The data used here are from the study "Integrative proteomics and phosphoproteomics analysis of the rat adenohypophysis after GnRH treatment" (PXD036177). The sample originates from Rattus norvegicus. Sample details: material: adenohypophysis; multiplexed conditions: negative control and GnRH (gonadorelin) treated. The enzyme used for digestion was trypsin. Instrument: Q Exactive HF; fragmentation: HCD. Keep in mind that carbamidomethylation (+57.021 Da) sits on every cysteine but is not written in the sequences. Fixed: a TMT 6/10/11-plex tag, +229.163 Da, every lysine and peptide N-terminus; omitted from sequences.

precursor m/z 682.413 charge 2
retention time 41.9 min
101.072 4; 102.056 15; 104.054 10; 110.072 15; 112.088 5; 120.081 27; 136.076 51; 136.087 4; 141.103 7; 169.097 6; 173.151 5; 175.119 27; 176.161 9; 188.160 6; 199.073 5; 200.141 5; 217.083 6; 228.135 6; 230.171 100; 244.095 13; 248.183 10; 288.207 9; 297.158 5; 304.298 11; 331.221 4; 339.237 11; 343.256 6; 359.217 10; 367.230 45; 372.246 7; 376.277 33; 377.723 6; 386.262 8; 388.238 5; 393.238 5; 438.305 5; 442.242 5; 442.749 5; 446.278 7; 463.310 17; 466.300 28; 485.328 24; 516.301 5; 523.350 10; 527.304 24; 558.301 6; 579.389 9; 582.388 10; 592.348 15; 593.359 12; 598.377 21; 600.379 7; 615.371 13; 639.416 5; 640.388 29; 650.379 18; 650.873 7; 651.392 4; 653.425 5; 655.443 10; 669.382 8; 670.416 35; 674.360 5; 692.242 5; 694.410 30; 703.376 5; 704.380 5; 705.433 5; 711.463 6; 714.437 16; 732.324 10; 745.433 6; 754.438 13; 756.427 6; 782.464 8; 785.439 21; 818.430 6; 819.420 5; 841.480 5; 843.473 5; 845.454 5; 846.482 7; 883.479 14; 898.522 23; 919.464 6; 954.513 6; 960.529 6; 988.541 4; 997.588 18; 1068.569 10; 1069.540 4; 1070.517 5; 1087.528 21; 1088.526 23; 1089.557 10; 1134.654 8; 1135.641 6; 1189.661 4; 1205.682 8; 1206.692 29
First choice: HVIDFFK (confident, 99%)
Mods: only the fixed ones | Molecular formula: C61[13C]8H104N12[15N]2O14 | Calculated mass: 1362.8066 Da | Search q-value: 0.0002 | Organism: Rattus norvegicus | Residues whose order the peaks leave open: none
Identified fragments:
- imm H, 110.072
- imm F, 120.081
- tag ion, 230.171
- a1, 339.237
- b1, 367.230
- y1, 376.277
- a2, 438.305
- b2, 466.300
- y2, 523.350
- b3, 579.389
- y3, 670.416
- b4, 694.410
- y4, 785.439
- b5, 841.480
- y5, 898.522
- b6, 988.541
- y6, 997.588